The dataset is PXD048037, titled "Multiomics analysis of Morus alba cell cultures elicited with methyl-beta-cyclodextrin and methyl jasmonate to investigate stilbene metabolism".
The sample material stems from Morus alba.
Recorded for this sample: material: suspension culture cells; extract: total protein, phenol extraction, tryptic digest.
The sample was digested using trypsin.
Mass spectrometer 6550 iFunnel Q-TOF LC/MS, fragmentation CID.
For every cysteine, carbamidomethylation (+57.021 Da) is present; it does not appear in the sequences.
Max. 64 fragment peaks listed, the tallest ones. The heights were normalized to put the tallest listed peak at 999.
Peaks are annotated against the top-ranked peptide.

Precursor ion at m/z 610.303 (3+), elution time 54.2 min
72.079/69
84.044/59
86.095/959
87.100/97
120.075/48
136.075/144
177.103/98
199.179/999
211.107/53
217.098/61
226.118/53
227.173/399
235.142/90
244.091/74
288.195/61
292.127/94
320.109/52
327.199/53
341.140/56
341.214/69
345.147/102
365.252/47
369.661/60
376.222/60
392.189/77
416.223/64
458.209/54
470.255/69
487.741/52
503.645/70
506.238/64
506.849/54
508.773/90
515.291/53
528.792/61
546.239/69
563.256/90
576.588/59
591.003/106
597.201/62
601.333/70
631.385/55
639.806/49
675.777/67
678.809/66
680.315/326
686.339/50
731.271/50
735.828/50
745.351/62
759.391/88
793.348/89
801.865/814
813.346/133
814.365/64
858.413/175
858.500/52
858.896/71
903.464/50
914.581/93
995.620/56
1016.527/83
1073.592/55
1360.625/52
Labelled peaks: none made
Likeliest peptide: unknown
Neutral mass: 1827.887 Da